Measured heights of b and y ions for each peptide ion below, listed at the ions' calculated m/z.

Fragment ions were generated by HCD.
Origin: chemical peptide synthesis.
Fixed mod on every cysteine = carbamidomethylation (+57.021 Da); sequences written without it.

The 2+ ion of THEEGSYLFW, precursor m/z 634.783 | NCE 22
[205.097,682](y1+) [352.166,574](y2+) [368.156,11](b3+) [402.662,15](b7++) [459.204,124](b8++) [465.250,26](y3+) [497.199,14](b4+) [532.738,77](b9++)
[628.313,16](y4+) [641.253,41](b6+) [804.316,210](b7+) [917.400,983](b8+) [1064.468,1000](b9+)

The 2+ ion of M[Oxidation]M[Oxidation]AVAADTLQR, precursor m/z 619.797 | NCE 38
[175.119,247](y1+) [295.078,647](b2+) [303.178,57](y2+) [366.115,310](b3+) [416.262,58](y3+) [465.184,60](b4+) [517.309,677](y4+) [536.221,10](b5+)
[546.279,13](y10++) [632.336,173](y5+) [703.373,351](y6+) [774.410,1000](y7+) [873.479,550](y8+) [944.516,572](y9+) [1091.551,15](y10+)

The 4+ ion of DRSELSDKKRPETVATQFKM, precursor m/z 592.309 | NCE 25
[150.058,153](y1+) [278.153,228](y2+) [425.222,68](y3+) [488.210,141](b4+) [521.961,484](y13+++) [547.957,273](b14+++) [560.303,216](y14+++) [571.636,263](b15+++)
[589.314,65](y15+++) [605.318,217](b16+++) [627.008,162](y16+++) [648.004,870](b17+++) [654.328,100](y5+) [654.342,100](y11++) [697.027,1000](b18+++) [718.390,173](y12++)
[725.365,91](y6+) [739.726,109](b19+++) [782.437,568](y13++) [803.353,207](b7+) [971.503,264](b17++)

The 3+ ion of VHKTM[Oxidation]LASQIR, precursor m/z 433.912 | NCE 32
[175.119,510](y1+) [237.135,208](b2+) [288.203,218](y2+) [416.262,74](y3+) [503.294,1000](y4+) [532.300,113](y9++) [574.331,697](y5+) [600.830,242](y10++)
[687.415,240](y6+) [935.498,104](y8+)

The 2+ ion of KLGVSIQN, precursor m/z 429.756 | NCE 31
[133.061,1000](y1+) [242.186,55](b2+) [261.119,161](y2+) [299.208,33](b3+) [374.203,7](y3+) [398.276,188](b4+) [461.235,10](y4+) [485.308,432](b5+)
[598.392,450](b6+) [726.451,187](b7+)

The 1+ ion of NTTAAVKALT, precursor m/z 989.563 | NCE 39
[120.066,9](y1+) [216.098,1000](b2+) [233.150,65](y2+) [317.146,173](b3+) [388.183,448](b4+) [432.282,242](y4+) [459.220,616](b5+) [531.350,27](y5+)
[558.288,88](b6+) [686.383,24](b7+) [757.420,254](b8+) [870.504,19](b9+)

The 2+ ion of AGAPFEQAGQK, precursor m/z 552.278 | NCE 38
[129.066,643](b2+) [147.113,768](y1+) [200.103,266](b3+) [266.148,162](y5++) [297.156,136](b4+) [332.193,272](y3+) [403.230,342](y4+) [444.224,87](b5+)
[452.730,1000](y8++) [488.248,80](y9++) [531.289,327](y5+) [573.267,183](b6+) [660.331,704](y6+) [807.400,910](y7+) [904.452,636](y8+) [975.489,78](y9+)

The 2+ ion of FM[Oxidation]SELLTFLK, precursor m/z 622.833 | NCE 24
[147.113,66](y1+) [260.197,73](y2+) [295.111,399](b2+) [382.143,49](b3+) [407.265,87](y3+) [508.313,168](y4+) [511.186,43](b4+) [549.299,93](y9++)
[621.397,107](y5+) [624.270,42](b5+) [734.481,128](y6+) [737.354,33](b6+) [838.401,32](b7+) [863.524,109](y7+) [950.556,1000](y8+) [985.470,41](b8+)
[1097.591,48](y9+) [1098.554,44](b9+)

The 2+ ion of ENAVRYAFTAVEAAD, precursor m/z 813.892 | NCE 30
[134.045,151](y1+) [205.082,445](y2+) [244.093,89](b2+) [276.119,154](y3+) [315.130,89](b3+) [405.162,173](y4+) [476.238,48](b8++) [526.762,286](b9++)
[562.280,657](b10++) [570.299,93](b5+) [611.814,271](b11++) [676.336,217](b12++) [733.363,61](b6+) [804.400,241](b7+) [951.468,388](b8+) [1052.516,303](b9+)
[1123.553,1000](b10+) [1222.621,508](b11+) [1351.664,327](b12+) [1422.701,53](b13+)

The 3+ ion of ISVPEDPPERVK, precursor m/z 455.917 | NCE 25
[147.113,6](y1+) [201.123,103](b2+) [201.645,1](y3++) [246.181,2](y2+) [300.192,7](b3+) [314.692,15](y5++) [363.219,423](y6++) [397.245,2](b4+)
[402.282,8](y3+) [420.732,18](y7++) [485.254,14](y8++) [526.287,2](b5+) [531.325,7](y4+) [533.780,1000](y9++) [583.314,184](y10++) [626.830,177](y11++)
[628.378,64](y5+) [641.314,15](b6+) [725.430,260](y6+) [840.457,33](y7+) [969.500,12](y8+) [1066.553,20](y9+)